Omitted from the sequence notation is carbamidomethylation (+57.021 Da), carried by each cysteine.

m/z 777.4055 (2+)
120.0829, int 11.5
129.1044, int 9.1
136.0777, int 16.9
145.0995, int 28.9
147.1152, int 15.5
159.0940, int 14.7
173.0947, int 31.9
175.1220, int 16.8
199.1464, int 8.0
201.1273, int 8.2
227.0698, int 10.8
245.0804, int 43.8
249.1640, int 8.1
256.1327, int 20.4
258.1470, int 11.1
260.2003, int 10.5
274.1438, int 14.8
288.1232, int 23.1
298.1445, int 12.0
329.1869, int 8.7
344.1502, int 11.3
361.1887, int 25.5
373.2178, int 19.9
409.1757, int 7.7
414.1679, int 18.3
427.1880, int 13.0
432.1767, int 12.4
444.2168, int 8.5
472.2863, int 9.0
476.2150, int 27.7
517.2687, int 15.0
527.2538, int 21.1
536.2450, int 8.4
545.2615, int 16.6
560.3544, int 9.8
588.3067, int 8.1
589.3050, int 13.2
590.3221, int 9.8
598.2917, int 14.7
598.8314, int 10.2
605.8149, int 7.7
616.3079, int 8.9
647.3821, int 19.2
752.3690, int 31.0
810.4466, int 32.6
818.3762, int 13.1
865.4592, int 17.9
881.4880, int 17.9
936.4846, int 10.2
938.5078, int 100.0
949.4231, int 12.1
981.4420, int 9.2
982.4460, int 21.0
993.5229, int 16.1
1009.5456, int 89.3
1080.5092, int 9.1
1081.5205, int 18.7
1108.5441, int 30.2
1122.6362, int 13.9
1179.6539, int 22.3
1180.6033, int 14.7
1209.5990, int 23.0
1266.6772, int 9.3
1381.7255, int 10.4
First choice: TADSGLAGAYSSNVIK, probability 0.99
Mods: none; Elemental formula: C66H108N18O25; Share of listed intensity explained: 51%; Bonds covered: 11 of 15; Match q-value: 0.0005; Species: Brochothrix thermosphacta; Observed mass: 1552.796 Da
Fragment assignments:
  129.10 y1-H2O
  136.08 immonium Y
  145.10 a2
  147.12 y1
  173.09 b2
  258.15 internal SGL
  260.20 y2
  288.12 b3
  329.19 internal SGLA
  409.18 internal AYSS
  414.17 b5-H2O
  432.18 b5
  517.27 a6
  527.25 b6-H2O
  545.26 b6
  588.31 a7
  598.29 b7-H2O
  616.31 b7
  647.38 y6
  810.45 y7
  881.49 y8
  938.51 y9
  1009.55 y10
  1122.64 y11
  1179.65 y12
  1266.68 y13
  1381.73 y14

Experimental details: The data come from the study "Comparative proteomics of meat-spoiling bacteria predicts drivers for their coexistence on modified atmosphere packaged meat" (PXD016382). Conditions of this sample: material: bacterial cells; medium: meat simulation medium; time: exponential growth phase. Enzyme: trypsin. Fragment spectra were generated by HCD and measured on Q Exactive HF-X.